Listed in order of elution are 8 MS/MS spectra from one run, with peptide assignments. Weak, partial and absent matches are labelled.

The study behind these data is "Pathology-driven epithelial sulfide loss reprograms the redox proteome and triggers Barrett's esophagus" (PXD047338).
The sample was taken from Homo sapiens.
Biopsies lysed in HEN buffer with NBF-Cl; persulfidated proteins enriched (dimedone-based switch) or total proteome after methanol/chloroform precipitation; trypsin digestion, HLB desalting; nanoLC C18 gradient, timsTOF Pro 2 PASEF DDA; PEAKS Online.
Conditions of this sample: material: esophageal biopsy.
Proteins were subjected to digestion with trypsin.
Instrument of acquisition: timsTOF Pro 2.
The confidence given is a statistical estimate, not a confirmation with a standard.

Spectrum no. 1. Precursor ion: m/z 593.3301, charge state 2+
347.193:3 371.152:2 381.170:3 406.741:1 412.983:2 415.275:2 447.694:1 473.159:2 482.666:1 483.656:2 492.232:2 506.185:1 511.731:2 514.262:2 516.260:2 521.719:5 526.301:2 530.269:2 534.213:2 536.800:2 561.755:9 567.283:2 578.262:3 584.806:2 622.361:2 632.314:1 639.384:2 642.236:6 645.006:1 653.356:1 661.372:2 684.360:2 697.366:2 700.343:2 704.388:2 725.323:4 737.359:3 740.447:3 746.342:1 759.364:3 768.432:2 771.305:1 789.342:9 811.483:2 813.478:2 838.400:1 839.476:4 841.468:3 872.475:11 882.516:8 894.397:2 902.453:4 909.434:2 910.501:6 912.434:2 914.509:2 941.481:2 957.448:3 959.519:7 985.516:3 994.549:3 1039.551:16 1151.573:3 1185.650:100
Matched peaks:
347.193 y3
536.800 y9++
526.301 b4
639.384 b5
768.432 b6
839.476 b7
910.501 b8
1039.551 b9
622.361 b5-NH3
882.516 a8
1185.650 parent
Sequences that fit:
1. LRQQLEAAEK (probable, 90%)
Precursor mass error: -4.8 ppm | Intensity explained: 50% | Protein: CAP-Gly domain-containing linker protein 1 (CLIP1, P30622) | Protein positions: 793-802 | Precursor neutral mass: 1184.646 Da

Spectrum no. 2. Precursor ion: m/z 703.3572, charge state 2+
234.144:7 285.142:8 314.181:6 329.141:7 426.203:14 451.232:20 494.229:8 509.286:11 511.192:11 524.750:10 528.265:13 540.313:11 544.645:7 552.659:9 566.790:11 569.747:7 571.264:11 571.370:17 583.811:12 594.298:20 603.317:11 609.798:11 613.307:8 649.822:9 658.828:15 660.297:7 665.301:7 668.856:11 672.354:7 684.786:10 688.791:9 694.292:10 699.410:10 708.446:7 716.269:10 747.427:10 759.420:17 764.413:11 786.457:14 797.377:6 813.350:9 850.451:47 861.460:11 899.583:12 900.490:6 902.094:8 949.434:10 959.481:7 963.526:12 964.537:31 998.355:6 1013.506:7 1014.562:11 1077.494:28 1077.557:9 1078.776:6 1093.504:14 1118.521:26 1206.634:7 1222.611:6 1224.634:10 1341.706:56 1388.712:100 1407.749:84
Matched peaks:
850.451 y7
963.526 y8
1077.557 y9
603.317 y10++
329.141 b3
699.410 y6-CH4SO
797.377 b8-CH4SO
Sequences that fit:
1. EAQNLSAM(ox)EIRK (probable, 90%)
Precursor mass error: -2.3 ppm | Intensity explained: 11% | Protein: Isoleucine--tRNA ligase, mitochondrial (IARS2, Q9NSE4) | Protein positions: 171-182 | Precursor neutral mass: 1404.700 Da

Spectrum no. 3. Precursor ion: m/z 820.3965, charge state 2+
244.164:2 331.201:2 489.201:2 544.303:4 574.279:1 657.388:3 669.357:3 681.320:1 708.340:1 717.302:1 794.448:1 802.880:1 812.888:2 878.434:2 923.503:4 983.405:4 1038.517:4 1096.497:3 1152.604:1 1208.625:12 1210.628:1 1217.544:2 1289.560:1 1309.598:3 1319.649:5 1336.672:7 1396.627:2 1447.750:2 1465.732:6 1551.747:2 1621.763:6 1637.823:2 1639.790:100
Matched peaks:
244.164 y2
331.201 y3
544.303 y5
657.388 y6
794.448 y7
923.503 y8
1038.517 y9
1208.625 y11
1336.672 y12
1465.732 y13
489.201 b5
717.302 b7
983.405 b9
1096.497 b10
1309.598 b12
1396.627 b13
1319.649 y12-NH3
1639.790 parent
Sequences that fit:
1. SSEQGLDEHINVSPK (secure, 99%)
Precursor mass error: -4.0 ppm | Intensity explained: 85% | Protein: Sciellin (SCEL, O95171) | Protein positions: 463-477 | Precursor neutral mass: 1638.778 Da

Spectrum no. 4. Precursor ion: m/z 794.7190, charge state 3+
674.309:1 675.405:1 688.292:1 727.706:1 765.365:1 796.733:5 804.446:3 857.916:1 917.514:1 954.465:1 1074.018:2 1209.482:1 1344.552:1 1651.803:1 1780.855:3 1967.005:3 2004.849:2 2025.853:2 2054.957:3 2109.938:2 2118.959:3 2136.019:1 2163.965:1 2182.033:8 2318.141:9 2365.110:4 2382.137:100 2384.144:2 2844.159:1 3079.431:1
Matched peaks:
675.405 y6
804.446 y7
917.514 y8
1651.803 y14
1780.855 y15
2118.959 b18-H2O
2382.137 parent
Sequences that fit:
1. AKESWEM(ox)NSEEKLEQSTIVK (probable, 90%)
Precursor mass error: -2.9 ppm | Intensity explained: 67% | Protein: Peptidyl-prolyl cis-trans isomerase FKBP4 (FKBP4, Q02790) | Protein positions: 255-274 | Precursor neutral mass: 2381.135 Da

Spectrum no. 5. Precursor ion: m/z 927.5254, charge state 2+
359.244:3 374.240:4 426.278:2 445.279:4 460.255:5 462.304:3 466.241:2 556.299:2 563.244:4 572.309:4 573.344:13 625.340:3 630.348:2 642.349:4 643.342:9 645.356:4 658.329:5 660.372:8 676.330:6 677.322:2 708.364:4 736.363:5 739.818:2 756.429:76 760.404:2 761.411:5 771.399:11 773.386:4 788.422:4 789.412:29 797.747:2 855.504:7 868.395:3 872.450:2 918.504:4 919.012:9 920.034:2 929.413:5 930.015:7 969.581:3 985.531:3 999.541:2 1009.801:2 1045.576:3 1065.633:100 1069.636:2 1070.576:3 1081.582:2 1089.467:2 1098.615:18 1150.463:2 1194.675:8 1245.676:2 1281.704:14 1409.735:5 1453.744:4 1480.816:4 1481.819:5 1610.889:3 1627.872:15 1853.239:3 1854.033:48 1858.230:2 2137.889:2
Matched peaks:
359.244 y3
756.429 y8
855.504 y9
1065.633 y11
1194.675 y12
1281.704 y13
1480.816 y15
1627.872 y16
374.240 b3
445.279 b4
573.344 b5
660.372 b6
789.412 b7
999.541 b9
1098.615 b10
642.349 b6-H2O
643.342 b6-NH3
771.399 b7-H2O
1081.582 b10-NH3
761.411 a7
919.012 parent-NH3++
1854.033 parent
460.255 internal LFAQ
1481.819 y15 isotope
Sequences that fit:
1. ILFAQSEPLVPSAAALAR (secure, 99%)
Precursor mass error: -2.6 ppm | Intensity explained: 76% | Protein: Protein FAM83H (FAM83H, Q6ZRV2) | Protein positions: 276-293 | Precursor neutral mass: 1853.036 Da

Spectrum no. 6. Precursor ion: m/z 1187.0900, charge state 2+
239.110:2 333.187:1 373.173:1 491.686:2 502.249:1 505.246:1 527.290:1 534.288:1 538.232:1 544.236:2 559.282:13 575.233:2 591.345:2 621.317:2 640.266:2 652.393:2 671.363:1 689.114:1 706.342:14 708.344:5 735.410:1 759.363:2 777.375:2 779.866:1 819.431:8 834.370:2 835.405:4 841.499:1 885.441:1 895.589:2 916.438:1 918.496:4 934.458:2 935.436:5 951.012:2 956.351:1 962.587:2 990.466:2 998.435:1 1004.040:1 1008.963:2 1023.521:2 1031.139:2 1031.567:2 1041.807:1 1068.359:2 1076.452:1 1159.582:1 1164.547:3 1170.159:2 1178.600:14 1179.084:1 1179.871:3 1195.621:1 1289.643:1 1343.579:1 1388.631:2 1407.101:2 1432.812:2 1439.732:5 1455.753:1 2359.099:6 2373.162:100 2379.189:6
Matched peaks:
333.187 y3
559.282 y5
819.431 y7
918.496 y8
706.342 b6
777.375 b7
935.436 b9
759.363 b7-H2O
2373.162 parent
Sequences that fit:
1. LQSYVDAGTPM(ox)YLVIFPEGTR (probable, 90%)
Precursor mass error: -2.9 ppm | Intensity explained: 55% | Protein: 1-acyl-sn-glycerol-3-phosphate acyltransferase epsilon (AGPAT5, Q9NUQ2) | Protein positions: 156-176 | Precursor neutral mass: 2372.165 Da

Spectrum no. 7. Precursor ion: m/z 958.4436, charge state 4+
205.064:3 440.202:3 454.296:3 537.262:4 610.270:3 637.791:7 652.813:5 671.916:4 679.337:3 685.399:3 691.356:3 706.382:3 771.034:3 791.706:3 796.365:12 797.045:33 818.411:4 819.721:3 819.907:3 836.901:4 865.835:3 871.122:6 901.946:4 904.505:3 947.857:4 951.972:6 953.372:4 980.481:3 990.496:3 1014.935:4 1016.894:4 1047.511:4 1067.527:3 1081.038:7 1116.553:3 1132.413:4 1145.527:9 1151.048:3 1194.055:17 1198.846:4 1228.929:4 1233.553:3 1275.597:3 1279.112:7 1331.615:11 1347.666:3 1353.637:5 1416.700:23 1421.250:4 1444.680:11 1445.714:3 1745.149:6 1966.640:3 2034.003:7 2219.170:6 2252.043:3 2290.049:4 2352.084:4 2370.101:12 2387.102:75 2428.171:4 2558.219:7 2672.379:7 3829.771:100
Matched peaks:
1116.553 y9
951.972 y16++
2290.049 y19
1145.527 y19++
796.365 y20+++
1279.112 y22++
205.064 b2
637.791 b12++
1331.615 b13
1444.680 b14
2387.102 b22
1194.055 b22++
2370.101 b22-NH3
1416.700 a14
Sequences that fit:
1. M(ox)GGEDDELKGLLGLPEEETELDNLTEFNTAHNKR (uncertain, 60%)
Precursor neutral mass: 3829.745 Da

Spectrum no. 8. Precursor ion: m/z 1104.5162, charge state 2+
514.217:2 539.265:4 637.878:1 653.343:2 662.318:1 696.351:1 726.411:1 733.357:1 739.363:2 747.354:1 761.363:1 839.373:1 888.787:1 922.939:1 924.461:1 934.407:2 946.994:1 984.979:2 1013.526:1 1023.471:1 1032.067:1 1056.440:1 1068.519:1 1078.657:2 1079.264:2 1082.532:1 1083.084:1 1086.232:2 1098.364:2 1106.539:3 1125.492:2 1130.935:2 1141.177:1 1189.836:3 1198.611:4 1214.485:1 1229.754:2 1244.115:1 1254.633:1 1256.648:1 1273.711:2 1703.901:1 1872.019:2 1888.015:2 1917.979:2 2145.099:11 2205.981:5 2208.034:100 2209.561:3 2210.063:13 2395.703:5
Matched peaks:
539.265 b4
739.363 b6
2208.034 parent
Sequences that fit:
1. (pyro)-QWIQISDAVYHM(ox)VYEQAK (uncertain, 60%)
Precursor neutral mass: 2207.018 Da